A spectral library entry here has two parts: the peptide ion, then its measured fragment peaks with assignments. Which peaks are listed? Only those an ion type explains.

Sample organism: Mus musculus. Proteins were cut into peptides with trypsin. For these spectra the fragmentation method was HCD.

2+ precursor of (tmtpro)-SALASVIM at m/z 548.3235
1) 150.058 | 0.12 <y1>
2) 185.165 | 0.03 <int VI-CO>
3) 213.160 | 0.02 <int VI>
4) 263.143 | 0.26 <y2>
5) 305.214 | 0.04 <intact tag>
6) 392.247 | 0.05 <b1>
7) 445.273 | 0.02 <b2-H2O>
8) 463.284 | 0.20 <b2>
9) 576.367 | 0.31 <b3>
10) 647.405 | 0.30 <b4>
11) 706.441 | 0.05 <a5>
12) 716.426 | 1.00 <b5-H2O>
13) 734.437 | 0.76 <b5>
14) 805.510 | 0.09 <a6>
15) 815.494 | 0.44 <b6-H2O>
16) 833.505 | 0.42 <b6>
17) 946.590 | 0.03 <b7>
Confidence: very high, 99%

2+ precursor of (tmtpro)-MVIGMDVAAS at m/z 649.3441
1) 143.082 | 0.04 <int AA>
2) 143.118 | 0.01 <int IG-CO>
3) 159.076 | 0.06 <y2-H2O>
4) 161.074 | 0.05 <int GM-CO>
5) 171.113 | 0.02 <int IG>
6) 177.087 | 0.03 <y2>
7) 187.108 | 0.05 <int DV-CO>
8) 189.069 | 0.04 <int GM>
9) 215.103 | 0.02 <int DV>
10) 230.114 | 0.06 <y3-H2O>
11) 247.075 | 0.06 <int MD>
12) 286.140 | 0.02 <int DVA>
13) 304.096 | 0.19 <int GMD>
14) 408.260 | 0.01 <a1>
15) 417.180 | 0.09 <int IGMD>
16) 436.255 | 0.09 <b1>
17) 507.329 | 0.02 <a2>
18) 535.323 | 0.28 <b2>
19) 705.429 | 0.38 <b4>
20) 808.475 | 0.01 <a5>
21) 836.470 | 0.09 <b5>
22) 951.494 | 1.00 <b6>
23) 1022.570 | 0.01 <a7>
24) 1050.565 | 0.09 <b7>
25) 1121.602 | 0.04 <b8>
Confidence: very high, 99%

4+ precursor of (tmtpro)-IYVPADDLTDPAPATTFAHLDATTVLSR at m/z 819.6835
1) 136.076 | 0.02 <imm(Y)>
2) 141.103 | 0.20 <int PA-CO>
3) 169.098 | 0.18 <int PA>
4) 175.120 | 0.04 <y1>
5) 185.093 | 0.03 <int DP-CO>
6) 201.124 | 0.05 <int TV>
7) 213.088 | 0.03 <int DP>
8) 252.135 | 0.05 <int PAT-H2O>
9) 262.152 | 0.02 <y2>
10) 270.146 | 0.05 <int PAT>
11) 284.125 | 0.17 <int PAD>
12) 305.216 | 0.02 <intact tag>
13) 337.189 | 0.02 <int PAPA>
14) 371.194 | 0.02 <int PATT>
15) 375.237 | 0.03 <y3>
16) 390.305 | 0.05 <a1>
17) 399.153 | 0.45 <int PADD>
18) 418.300 | 0.18 <b1>
19) 512.237 | 0.04 <int PADDL>
20) 553.370 | 0.02 <a2>
21) 556.809 | 0.03 <y10(2+)>
22) 567.640 | 0.04 <y16(3+)>
23) 575.354 | 0.02 <y5>
24) 581.364 | 0.40 <b2>
25) 589.301 | 0.02 <int PATTFA>
26) 652.439 | 0.08 <a3>
27) 676.402 | 0.03 <y6>
28) 680.432 | 1.00 <b3>
29) 716.387 | 0.03 <y13(2+)>
30) 747.439 | 0.13 <y7>
31) 766.911 | 0.06 <y14(2+)>
32) 802.430 | 0.03 <y15(2+)>
33) 841.951 | 0.05 <y16-H2O(2+)>
34) 848.525 | 0.05 <b5>
35) 850.954 | 0.50 <y16(2+)>
36) 862.467 | 0.15 <y8>
37) 886.475 | 0.07 <y17(2+)>
38) 925.996 | 0.03 <y18-H2O(2+)>
39) 935.000 | 0.42 <y18(2+)>
40) 963.552 | 0.05 <b6>
41) 975.552 | 0.15 <y9>
42) 992.515 | 0.07 <y19(2+)>
43) 1043.039 | 0.06 <y20(2+)>
44) 1078.579 | 0.27 <b7>
45) 1112.611 | 0.19 <y10>
46) 1183.649 | 0.14 <y11>
47) 1191.666 | 0.02 <b8>
48) 1330.719 | 0.08 <y12>
49) 1407.741 | 0.03 <b10>
50) 1431.768 | 0.06 <y13>
51) 1532.817 | 0.04 <y14>
52) 1700.904 | 0.05 <y16>
Confidence: very high, 99%

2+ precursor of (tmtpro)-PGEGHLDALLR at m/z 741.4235
1) 175.119 | 0.35 <y1>
2) 271.177 | 0.05 <y2-NH3>
3) 288.203 | 0.05 <y2>
4) 305.214 | 0.12 <intact tag>
5) 391.710 | 0.06 <b5(2+)>
6) 401.287 | 0.04 <y3>
7) 472.324 | 1.00 <y4>
8) 505.765 | 0.17 <b7(2+)>
9) 541.284 | 0.32 <b8(2+)>
10) 560.338 | 0.05 <a3>
11) 587.353 | 0.05 <y5>
12) 588.331 | 0.14 <b3>
13) 597.826 | 0.12 <b9(2+)>
14) 645.354 | 0.09 <b4>
15) 654.367 | 0.04 <b10(2+)>
16) 700.435 | 0.06 <y6>
17) 732.417 | 0.14 <precursor-H2O(2+)>
18) 732.911 | 0.14 <precursor-NH3(2+)>
19) 782.412 | 0.09 <b5>
20) 837.493 | 0.06 <y7>
21) 894.515 | 0.34 <y8>
22) 895.503 | 0.08 <b6>
23) 1010.523 | 0.53 <b7>
24) 1023.559 | 0.04 <y9>
25) 1080.587 | 0.12 <y10>
26) 1081.556 | 0.06 <b8>
27) 1194.643 | 0.10 <b9>
28) 1307.728 | 0.12 <b10>
Confidence: very high, 99%

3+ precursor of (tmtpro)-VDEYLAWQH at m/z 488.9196
1) 136.076 | 1.00 <imm(Y)>
2) 156.077 | 0.47 <y1>
3) 157.134 | 0.03 <int LA-CO>
4) 159.092 | 0.11 <imm(W)>
5) 185.128 | 0.02 <int LA>
6) 230.129 | 0.03 <int AW-CO>
7) 245.077 | 0.03 <int DE>
8) 249.160 | 0.04 <int YL-CO>
9) 258.124 | 0.07 <int AW>
10) 266.125 | 0.10 <y2-H2O>
11) 267.109 | 0.19 <y2-NH3>
12) 271.130 | 0.02 <y4(2+)>
13) 277.155 | 0.02 <int YL>
14) 284.136 | 0.09 <y2>
15) 305.214 | 0.03 <intact tag>
16) 315.145 | 0.06 <int WQ>
17) 327.672 | 0.02 <y5(2+)>
18) 371.208 | 0.02 <int LAW>
19) 376.288 | 0.03 <a1>
20) 386.182 | 0.05 <int AWQ>
21) 404.283 | 0.11 <b1>
22) 453.188 | 0.03 <y3-NH3>
23) 470.215 | 0.14 <y3>
24) 499.267 | 0.02 <int LAWQ>
25) 519.310 | 0.28 <b2>
26) 524.225 | 0.01 <y4-NH3>
27) 541.252 | 0.36 <y4>
28) 620.358 | 0.11 <a3>
29) 648.352 | 0.89 <b3>
30) 654.336 | 0.14 <y5>
31) 783.421 | 0.15 <a4>
32) 793.405 | 0.03 <b4-H2O>
33) 811.416 | 0.66 <b4>
34) 817.399 | 0.02 <y6>
35) 924.500 | 0.03 <b5>
36) 995.536 | 0.02 <b6>
Confidence: very high, 99%

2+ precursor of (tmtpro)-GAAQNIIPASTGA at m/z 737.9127
1) 141.102 | 0.13 <int PA-CO>
2) 143.082 | 0.02 <int AA>
3) 147.077 | 0.05 <y2>
4) 159.077 | 0.04 <int AS>
5) 161.092 | 0.03 <int ST-CO>
6) 169.097 | 0.17 <int PA>
7) 171.077 | 0.02 <int ST-H2O>
8) 189.087 | 0.09 <int ST>
9) 200.139 | 0.02 <int NI-CO>
10) 211.144 | 0.01 <int IP>
11) 228.135 | 0.01 <int NI>
12) 230.114 | 0.02 <y3-H2O>
13) 238.119 | 0.08 <int PAS-H2O>
14) 243.109 | 0.02 <int QN>
15) 248.124 | 0.05 <y3>
16) 256.129 | 0.17 <int PAS>
17) 282.181 | 0.02 <int IPA>
18) 317.146 | 0.05 <y4-H2O>
19) 335.156 | 0.08 <y4>
20) 357.177 | 0.08 <int PAST>
21) 362.236 | 0.03 <b1>
22) 406.193 | 0.02 <y5>
23) 414.199 | 0.03 <int PASTG>
24) 433.274 | 0.11 <b2>
25) 485.236 | 0.07 <y6-H2O>
26) 503.246 | 0.73 <y6>
27) 504.311 | 0.17 <b3>
28) 604.375 | 0.02 <a4>
29) 616.331 | 0.06 <y7>
30) 632.370 | 0.24 <b4>
31) 718.418 | 0.05 <a5>
32) 746.412 | 0.85 <b5>
33) 831.502 | 0.17 <a6>
34) 842.471 | 0.02 <b6-NH3>
35) 859.496 | 0.97 <b6>
36) 944.586 | 0.08 <a7>
37) 955.554 | 0.05 <b7-NH3>
38) 972.580 | 1.00 <b7>
39) 1140.672 | 0.04 <b9>
Confidence: very high, 99%